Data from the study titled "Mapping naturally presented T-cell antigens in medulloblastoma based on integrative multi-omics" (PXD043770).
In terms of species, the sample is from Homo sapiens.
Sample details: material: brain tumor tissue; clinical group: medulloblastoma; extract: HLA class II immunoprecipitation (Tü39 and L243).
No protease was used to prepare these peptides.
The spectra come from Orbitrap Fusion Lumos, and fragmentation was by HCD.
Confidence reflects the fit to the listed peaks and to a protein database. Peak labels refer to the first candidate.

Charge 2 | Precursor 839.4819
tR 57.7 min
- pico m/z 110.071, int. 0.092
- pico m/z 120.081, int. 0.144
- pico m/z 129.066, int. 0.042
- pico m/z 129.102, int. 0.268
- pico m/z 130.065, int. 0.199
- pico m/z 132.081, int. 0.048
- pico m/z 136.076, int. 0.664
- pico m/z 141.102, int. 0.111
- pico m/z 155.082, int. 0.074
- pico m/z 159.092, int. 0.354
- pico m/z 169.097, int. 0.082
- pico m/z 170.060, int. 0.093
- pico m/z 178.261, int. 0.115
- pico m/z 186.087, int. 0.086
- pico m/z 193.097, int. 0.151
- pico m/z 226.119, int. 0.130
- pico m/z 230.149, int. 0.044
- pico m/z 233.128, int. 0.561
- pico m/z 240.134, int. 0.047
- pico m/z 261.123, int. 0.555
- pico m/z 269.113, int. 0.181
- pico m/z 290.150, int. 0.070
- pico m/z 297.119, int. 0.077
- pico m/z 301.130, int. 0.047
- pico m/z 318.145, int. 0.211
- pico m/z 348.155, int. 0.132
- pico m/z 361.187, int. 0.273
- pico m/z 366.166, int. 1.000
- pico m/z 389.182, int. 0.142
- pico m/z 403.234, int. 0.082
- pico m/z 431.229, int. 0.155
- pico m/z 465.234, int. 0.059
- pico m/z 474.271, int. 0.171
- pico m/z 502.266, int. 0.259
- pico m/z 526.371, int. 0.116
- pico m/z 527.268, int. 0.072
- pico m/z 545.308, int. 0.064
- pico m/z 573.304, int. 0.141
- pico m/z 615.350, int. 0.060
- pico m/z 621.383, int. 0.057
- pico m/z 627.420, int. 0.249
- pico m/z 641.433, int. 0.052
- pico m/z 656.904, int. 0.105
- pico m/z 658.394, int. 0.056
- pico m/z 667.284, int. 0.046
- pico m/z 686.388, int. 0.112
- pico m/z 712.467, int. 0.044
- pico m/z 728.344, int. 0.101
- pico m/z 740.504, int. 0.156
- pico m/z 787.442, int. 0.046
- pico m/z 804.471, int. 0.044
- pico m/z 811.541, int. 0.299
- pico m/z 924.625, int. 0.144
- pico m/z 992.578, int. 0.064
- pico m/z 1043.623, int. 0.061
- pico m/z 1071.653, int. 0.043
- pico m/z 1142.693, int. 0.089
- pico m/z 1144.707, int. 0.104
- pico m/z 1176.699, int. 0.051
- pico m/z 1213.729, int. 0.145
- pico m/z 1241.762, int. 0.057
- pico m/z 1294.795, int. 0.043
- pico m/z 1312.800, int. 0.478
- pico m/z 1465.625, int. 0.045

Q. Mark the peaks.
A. 366.166 [y3]; 136.076 [Y immonium]; 233.128 [PY-28 internal]; 261.123 [PY internal]; 1312.800 [b13]; 361.187 [a4]; 502.266 [b5]; 318.145 [PGY internal]; 269.113 [y2]; 474.271 [a5]; 431.229 [PGYL internal]; 1213.729 [b12]; 389.182 [b4]; 573.304 [b6]; 348.155 [y3-18]; 226.119 [b3]; 686.388 [b7]; 141.102 [a2]; 656.904 [b13^2+]; 1142.693 [b11]; 169.097 [b2]; 155.082 [PG internal]; 992.578 [y9]; 545.308 [a6]; 1043.623 [b10]; 615.350 [PGYLAI internal]; 465.234 [y4]; 658.394 [a7]; 1176.699 [y11]; 787.442 [b8]; 230.149 [TK internal]; 1294.795 [b13-18]

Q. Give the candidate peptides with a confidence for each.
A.
1. APGYLAITKKVAVPYS | 0.99

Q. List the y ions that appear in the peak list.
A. y2, y3, y4, y9 and y11.

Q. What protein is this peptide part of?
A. Carboxypeptidase E (CPE, P16870), residues 425 to 440.

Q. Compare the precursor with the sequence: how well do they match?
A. m/z calculated: 839.4823. Resulting error: -0.5 ppm.